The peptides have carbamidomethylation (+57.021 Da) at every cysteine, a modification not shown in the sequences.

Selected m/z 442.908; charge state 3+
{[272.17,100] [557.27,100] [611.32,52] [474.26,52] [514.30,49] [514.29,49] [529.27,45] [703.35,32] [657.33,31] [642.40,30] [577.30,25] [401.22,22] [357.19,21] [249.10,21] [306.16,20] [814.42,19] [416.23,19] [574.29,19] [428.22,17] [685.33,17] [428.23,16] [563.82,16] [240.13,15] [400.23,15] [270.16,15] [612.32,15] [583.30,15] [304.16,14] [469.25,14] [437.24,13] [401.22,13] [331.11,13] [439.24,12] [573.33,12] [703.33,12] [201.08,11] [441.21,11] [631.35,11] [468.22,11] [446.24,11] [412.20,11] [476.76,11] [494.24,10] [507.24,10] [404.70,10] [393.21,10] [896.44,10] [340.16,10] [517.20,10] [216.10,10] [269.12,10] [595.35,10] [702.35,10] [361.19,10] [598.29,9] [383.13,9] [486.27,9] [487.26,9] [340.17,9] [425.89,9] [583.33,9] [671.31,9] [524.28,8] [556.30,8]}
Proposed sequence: AERAEQKLEPR - 99%
Chemical formula: C55H95N19O19 | Theoretical neutral mass: 1325.7052 Da | Bond coverage: 8 of 10 | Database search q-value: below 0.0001 | Species: Escherichia coli | Measured neutral mass: 1325.702 Da
Assigned peaks: 201.08 -> b2; 272.17 -> y2; 340.16 -> b3-NH3; 357.19 -> b3; 401.22 -> y3; 428.22 -> b4; 437.24 -> parent-NH3+++; 476.76 -> y8-H2O++; 514.29 -> y4; 529.27 -> a5; 557.27 -> b5; 563.82 -> y9++; 642.40 -> y5; 657.33 -> a6; 685.33 -> b6

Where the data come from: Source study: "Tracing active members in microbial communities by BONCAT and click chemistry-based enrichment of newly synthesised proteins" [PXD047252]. The study's record names Saccharomyces cerevisiae and Escherichia coli str. K-12 substr. W3110. The study develops a workflow to enrich newly synthesised proteins labelled by BONCAT (azidohomoalanine) using click chemistry and streptavidin affinity capture for metaproteomics. It was tested on a mixture of AHA-labelled E. coli shifted from glucose to lactose and unlabelled yeast. It was then applied to a laboratory biogas reactor community shifted from glucose to ethanol. Sample details: extract: newly synthesised protein eluate (amino acid-blocked streptavidin beads). Enzyme used for proteolysis: trypsin. Spectra were acquired on Bruker Daltonics timsTOF series.